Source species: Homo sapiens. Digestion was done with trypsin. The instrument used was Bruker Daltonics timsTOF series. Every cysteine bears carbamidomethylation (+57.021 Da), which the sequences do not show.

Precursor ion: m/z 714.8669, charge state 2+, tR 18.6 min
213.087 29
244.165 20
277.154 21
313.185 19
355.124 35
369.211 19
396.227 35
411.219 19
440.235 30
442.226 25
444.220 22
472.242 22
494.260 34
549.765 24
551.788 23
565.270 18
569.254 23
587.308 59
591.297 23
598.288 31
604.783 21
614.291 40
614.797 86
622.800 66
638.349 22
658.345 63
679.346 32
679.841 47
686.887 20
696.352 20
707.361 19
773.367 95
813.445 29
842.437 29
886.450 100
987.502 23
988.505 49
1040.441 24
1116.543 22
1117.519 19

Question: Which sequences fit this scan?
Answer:
1) ALQETIDAFHQR: almost certain

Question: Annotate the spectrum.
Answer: 313.185 b(3) | 440.235 y(3) | 442.226 b(4) | 472.242 int. LQET | 494.260 y(8) 2+ | 549.765 y(9)-H2O 2+ | 587.308 y(4) | 614.291 y(10)-NH3 2+ | 622.800 y(10) 2+ | 638.349 b(6)-H2O | 658.345 y(5) | 679.346 y(11) 2+ | 679.841 y(11) 2+ isotope | 773.367 y(6) | 842.437 b(8) | 886.450 y(7) | 987.502 y(8) | 1116.543 y(9)